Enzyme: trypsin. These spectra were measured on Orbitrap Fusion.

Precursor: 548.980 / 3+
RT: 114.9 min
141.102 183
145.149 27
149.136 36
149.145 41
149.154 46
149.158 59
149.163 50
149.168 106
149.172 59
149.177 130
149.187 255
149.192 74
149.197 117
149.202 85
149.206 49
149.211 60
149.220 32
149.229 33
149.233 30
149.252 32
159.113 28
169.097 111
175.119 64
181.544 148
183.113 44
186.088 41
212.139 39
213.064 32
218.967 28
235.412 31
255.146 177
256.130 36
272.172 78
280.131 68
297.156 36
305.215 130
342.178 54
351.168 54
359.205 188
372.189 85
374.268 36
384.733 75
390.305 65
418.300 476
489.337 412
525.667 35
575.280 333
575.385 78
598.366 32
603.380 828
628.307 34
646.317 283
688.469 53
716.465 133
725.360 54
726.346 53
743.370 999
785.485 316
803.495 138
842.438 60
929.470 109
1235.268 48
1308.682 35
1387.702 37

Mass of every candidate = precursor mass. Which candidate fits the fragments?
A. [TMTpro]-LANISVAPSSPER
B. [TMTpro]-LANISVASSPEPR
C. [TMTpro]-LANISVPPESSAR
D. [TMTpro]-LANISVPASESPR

Answer: D

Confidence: 99%
Assignments:
int PA-CO: 141.102
int PA: 169.097
y(1): 175.119
int AN: 186.088
y(2)-NH3: 255.146
int PAS: 256.130
y(2): 272.172
cleaved tag: 305.215
y(3)-NH3: 342.178
y(3): 359.205
y(7)^2: 372.189
a(1): 390.305
b(1): 418.300
b(2): 489.337
y(5): 575.280
a(3): 575.385
b(3): 603.380
y(6)-H2O: 628.307
y(6): 646.317
a(4): 688.469
b(4): 716.465
y(7)-H2O: 725.360
y(7)-NH3: 726.346
y(7): 743.370
b(5)-H2O: 785.485
b(5): 803.495
y(8): 842.438
y(9): 929.470